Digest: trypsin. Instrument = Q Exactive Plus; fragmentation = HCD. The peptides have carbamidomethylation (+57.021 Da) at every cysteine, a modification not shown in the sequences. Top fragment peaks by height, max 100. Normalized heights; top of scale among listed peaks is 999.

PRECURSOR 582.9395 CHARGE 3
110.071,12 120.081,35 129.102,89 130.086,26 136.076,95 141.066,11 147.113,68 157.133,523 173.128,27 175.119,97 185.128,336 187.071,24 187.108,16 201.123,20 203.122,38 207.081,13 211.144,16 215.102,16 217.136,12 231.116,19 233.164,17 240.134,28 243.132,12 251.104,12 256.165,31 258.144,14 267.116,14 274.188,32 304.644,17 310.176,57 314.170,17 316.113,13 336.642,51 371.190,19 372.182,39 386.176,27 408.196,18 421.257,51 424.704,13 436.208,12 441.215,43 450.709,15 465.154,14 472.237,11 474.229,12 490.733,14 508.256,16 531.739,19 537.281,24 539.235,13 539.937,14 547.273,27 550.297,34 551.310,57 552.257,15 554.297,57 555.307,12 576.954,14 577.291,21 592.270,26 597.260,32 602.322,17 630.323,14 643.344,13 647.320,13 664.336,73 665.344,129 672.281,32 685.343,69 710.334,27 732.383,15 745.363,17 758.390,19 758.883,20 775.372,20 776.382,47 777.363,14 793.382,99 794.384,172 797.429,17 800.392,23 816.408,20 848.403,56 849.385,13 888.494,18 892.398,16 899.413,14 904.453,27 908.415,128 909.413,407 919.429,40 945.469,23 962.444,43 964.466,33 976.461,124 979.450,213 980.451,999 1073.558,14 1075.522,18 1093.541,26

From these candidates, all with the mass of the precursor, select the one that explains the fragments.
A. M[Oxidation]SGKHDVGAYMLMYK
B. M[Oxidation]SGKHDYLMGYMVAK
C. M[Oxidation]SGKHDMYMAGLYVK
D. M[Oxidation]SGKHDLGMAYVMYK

A

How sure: 99%
Fragment ions:
ion	m/z
immonium H	110.071
y1-18	129.102
y1-17	130.086
immonium Y	136.076
y1	147.113
a2	207.081
y2	310.176
b6(2+)	336.642
b7(2+)	386.176
y6(2+)	424.704
y3	441.215
b10(2+)	531.739
y4-17	537.281
b5-18	539.235
y4	554.297
b11(2+)	597.260
b6	672.281
y5	685.343
y14(2+)	800.392
y6	848.403
b9	899.413
y7	919.429
y8	976.461
y9	1075.522